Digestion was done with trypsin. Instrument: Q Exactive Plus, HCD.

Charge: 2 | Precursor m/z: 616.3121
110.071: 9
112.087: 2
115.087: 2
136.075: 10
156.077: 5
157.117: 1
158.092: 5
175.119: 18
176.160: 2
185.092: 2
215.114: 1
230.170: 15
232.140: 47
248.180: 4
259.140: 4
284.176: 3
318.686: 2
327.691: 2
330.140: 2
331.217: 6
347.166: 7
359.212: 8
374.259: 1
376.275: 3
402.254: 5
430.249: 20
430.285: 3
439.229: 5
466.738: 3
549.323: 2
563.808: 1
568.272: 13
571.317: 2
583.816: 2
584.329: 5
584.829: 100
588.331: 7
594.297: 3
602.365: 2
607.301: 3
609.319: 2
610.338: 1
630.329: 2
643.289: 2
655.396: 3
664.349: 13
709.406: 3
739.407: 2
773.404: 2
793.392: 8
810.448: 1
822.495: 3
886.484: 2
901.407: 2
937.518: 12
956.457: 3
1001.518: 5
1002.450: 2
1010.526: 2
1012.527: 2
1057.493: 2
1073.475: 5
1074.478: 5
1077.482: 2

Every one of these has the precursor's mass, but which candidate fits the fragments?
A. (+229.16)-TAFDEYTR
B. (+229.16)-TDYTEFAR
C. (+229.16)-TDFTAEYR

A fits best. Count the b and y ions that match: 11 for A, 5 for B and 4 for C.

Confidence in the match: almost certain, 99%
Ions assigned: {"imm R-NH3": 112.087, "imm Y": 136.075, "y1-NH3": 158.092, "y1": 175.119, "cleaved tag": 230.170, "y2-NH3": 259.140, "b1": 331.217, "a2": 374.259, "b2": 402.254, "y3": 439.229, "b3": 549.323, "y4": 568.272, "parent-H2O²⁺": 607.301, "b4": 664.349, "b5": 793.392, "y7": 901.407, "b6": 956.457, "b7": 1057.493}